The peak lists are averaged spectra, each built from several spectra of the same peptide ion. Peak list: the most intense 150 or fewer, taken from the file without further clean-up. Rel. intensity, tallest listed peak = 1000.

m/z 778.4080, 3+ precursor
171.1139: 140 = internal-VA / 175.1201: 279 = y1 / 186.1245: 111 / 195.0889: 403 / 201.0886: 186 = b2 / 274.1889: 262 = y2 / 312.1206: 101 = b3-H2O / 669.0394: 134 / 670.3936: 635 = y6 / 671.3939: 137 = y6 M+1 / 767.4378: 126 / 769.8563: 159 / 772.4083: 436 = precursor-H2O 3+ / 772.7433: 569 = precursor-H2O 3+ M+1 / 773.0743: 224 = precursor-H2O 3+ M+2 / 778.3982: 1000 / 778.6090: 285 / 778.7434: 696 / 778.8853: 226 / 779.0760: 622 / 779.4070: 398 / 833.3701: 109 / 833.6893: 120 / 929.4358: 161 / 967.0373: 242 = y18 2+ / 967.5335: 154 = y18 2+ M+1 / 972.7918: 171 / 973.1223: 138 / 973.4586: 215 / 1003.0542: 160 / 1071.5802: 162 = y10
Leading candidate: EAEAGNTKYAKVDGTKPVAEVR
Reliability: highly likely
Could also be: n/a
Monoisotopic mass: 2332.2023 Da | Share of listed intensity explained: 40% | Backbone bonds with an ion: 6 of 21

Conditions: organism=Escherichia coli. MS/MS fragmentation: HCD.